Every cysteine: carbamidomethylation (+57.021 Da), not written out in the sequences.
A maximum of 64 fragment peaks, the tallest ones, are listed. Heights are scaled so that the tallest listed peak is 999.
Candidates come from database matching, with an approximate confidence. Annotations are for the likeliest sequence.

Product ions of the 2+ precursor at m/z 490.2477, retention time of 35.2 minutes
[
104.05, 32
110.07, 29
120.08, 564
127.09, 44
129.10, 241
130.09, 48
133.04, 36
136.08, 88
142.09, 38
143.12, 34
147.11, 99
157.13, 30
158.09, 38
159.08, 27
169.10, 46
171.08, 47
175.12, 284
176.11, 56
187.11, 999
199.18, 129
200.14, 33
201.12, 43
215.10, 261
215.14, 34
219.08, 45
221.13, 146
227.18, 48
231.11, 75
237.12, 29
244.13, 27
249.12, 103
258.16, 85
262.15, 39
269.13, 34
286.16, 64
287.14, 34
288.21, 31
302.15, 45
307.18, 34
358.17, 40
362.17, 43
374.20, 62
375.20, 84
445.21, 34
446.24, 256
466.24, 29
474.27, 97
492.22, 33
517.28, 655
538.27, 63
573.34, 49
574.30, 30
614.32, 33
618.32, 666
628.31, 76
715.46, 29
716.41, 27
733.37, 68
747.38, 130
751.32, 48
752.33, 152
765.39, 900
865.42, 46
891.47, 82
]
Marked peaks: a2 = 187.11, y7 = 765.39, y6 = 618.32, y5 = 517.28, immonium F = 120.08, y1 = 175.12, b2 = 215.10, y4 = 446.24, internal FT-CO = 221.13, y7-H2O = 747.38, internal FT = 249.12, y3 = 375.20, internal FT-H2O = 231.11, y7-H2O(2+) = 374.20, b3 = 362.17, y3-NH3 = 358.17, y1-NH3 = 158.09, b4-H2O = 445.21, y2-NH3 = 287.14, internal TAA = 244.13
What it could be:
1) DVFTAAAER, confident
Chemical formula: C42H66N12O15
Mass error: +3.9 ppm
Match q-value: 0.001
Precursor neutral mass: 978.481 Da

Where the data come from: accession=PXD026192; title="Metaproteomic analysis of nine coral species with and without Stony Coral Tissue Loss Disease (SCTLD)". Enzymatic digestion was performed using trypsin. Spectrometer: Orbitrap Fusion Lumos.